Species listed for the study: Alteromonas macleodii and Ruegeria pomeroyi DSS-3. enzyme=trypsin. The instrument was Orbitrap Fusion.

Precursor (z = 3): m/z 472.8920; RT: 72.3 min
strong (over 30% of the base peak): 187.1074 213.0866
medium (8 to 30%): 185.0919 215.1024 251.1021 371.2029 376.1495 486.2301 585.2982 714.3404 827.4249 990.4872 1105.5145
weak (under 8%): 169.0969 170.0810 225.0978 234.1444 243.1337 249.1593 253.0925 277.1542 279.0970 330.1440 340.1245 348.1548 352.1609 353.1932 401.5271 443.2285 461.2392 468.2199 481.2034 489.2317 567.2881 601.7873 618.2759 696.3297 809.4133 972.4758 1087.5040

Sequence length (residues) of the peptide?
Its length is 12 residues.

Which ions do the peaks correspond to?
234.14 [y2], 371.20 [y3], 486.23 [y4], 585.30 [y5], 714.34 [y6], 827.42 [y7], 990.49 [y8], 1105.51 [y9], 601.79 [y10++], 401.53 [y10+++], 215.10 [b2], 353.19 [y3-H2O], 468.22 [y4-H2O], 567.29 [y5-H2O], 696.33 [y6-H2O], 809.41 [y7-H2O], 972.48 [y8-H2O], 1087.50 [y9-H2O], 187.11 [a2], 185.09 [PD-CO internal], 213.09 [PD internal], 225.10 [HS internal], 243.13 [LE internal], 249.16 [YL-CO internal], 251.10 [DY-CO internal], 253.09 [DH internal], 277.15 [YL internal], 279.10 [DY internal], 340.12 [DHS internal], 352.16 [VDH internal], 376.15 [PDY internal], 481.20 [EVDH internal], 489.23 [PDYL internal], 618.28 [PDYLE internal]

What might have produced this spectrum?
#1 DVPDYLEVDHSK: 99%